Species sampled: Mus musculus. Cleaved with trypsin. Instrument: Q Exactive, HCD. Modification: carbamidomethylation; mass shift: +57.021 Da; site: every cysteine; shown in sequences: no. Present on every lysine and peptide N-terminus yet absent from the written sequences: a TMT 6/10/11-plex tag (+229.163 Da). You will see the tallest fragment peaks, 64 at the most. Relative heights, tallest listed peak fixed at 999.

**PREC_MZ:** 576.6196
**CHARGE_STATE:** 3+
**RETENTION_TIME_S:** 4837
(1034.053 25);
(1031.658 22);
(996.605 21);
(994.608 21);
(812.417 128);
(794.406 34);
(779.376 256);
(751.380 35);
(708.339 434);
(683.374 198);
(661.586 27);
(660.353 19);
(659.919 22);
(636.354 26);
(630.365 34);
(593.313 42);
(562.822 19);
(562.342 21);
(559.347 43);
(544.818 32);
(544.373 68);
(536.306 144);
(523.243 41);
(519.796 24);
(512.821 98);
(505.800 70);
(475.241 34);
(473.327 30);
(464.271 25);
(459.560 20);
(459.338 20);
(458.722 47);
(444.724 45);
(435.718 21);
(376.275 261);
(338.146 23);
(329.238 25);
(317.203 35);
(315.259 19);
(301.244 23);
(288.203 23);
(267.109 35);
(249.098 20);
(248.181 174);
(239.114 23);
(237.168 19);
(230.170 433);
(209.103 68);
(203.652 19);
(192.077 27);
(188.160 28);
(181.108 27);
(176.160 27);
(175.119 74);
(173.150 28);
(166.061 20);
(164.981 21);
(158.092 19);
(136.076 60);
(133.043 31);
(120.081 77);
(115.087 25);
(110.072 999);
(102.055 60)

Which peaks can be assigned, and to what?
102.055 = immonium E, 110.072 = immonium H, 120.081 = immonium F, 133.043 = immonium C(cam), 181.108 = int(AH-CO), 209.103 = int(AH), 230.170 = whole tag, 239.114 = int(HE-CO), 249.098 = int(HE-H2O), 267.109 = int(HE), 317.203 = b1+, 338.146 = int(AHE), 376.275 = y1+, 458.722 = b6++, 464.271 = b2+, 475.241 = y5++, 523.243 = b7++, 536.306 = y2+, 593.313 = b3+, 683.374 = y3+, 708.339 = b4+, 751.380 = a5+, 779.376 = b5+, 794.406 = y4-H2O+, 812.417 = y4+

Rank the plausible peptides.
SFEDAHEFCK [0.99]

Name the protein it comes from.
Secretory phospholipase A2 receptor (Pla2r1, Q62028), residues 1271 to 1280.

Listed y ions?
y1, y2, y3, y4 and y5.

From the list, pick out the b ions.
b1, b2, b3, b4, b5, b6 and b7.

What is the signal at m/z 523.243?
What appears at m/z 523.243 is b7++, namely the first 7 residues (SFEDAHE), charge 2+.